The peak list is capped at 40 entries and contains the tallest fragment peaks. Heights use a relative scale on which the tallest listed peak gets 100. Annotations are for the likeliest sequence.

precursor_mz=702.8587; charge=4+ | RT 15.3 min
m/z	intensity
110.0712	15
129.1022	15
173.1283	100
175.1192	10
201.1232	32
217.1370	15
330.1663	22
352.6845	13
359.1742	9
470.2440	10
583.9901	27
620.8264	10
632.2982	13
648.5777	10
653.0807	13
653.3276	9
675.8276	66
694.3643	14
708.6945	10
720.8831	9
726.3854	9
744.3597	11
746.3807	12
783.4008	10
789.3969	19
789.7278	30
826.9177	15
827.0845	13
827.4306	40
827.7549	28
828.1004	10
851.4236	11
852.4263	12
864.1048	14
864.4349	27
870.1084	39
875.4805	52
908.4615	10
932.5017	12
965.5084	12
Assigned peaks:
m/z 110.07: imm(H)
m/z 173.13: a2
m/z 175.12: y1
m/z 201.12: b2
m/z 330.17: b3
m/z 352.68: y6^2
m/z 470.24: y4
m/z 653.33: b18^3
m/z 675.83: y12^2
m/z 720.88: b13-H2O^2
m/z 744.36: y13^2
m/z 746.38: y20^3
m/z 789.40: y21^3
m/z 789.73: y21^3 isotope
m/z 827.08: y22^3
m/z 851.42: y7
m/z 870.11: y23^3
m/z 908.46: y16^2
Top hit: SIELENGHLLSKHPGNCKFPHGHTR
Confidence: probable, 90%
Mods: none
Chemical formula: C122H190N40O35S
Theoretical neutral mass: 2807.4038 Da
Precursor mass error: +0.7 ppm
Explained intensity: 53%
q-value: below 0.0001
Source protein: 6-carboxy-5,6,7,8-tetrahydropterin synthase (Amuc_2146, B2UPS6)
Observed mass: 2807.406 Da

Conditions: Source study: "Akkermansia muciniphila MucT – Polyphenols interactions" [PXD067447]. Sample species: Akkermansia muciniphila ATCC BAA-835. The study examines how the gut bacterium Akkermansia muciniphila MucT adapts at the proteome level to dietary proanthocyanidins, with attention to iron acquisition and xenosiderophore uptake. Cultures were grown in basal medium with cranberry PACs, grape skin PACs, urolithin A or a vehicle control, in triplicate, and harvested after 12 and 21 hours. The sample: strain: MucT (ATCC BAA-835); material: cells; medium: basal medium; treatment: vehicle control; time: 21 h. Proteins were proteolysed with trypsin. Instrument used: Orbitrap Exploris 480. Fragmentation used: HCD.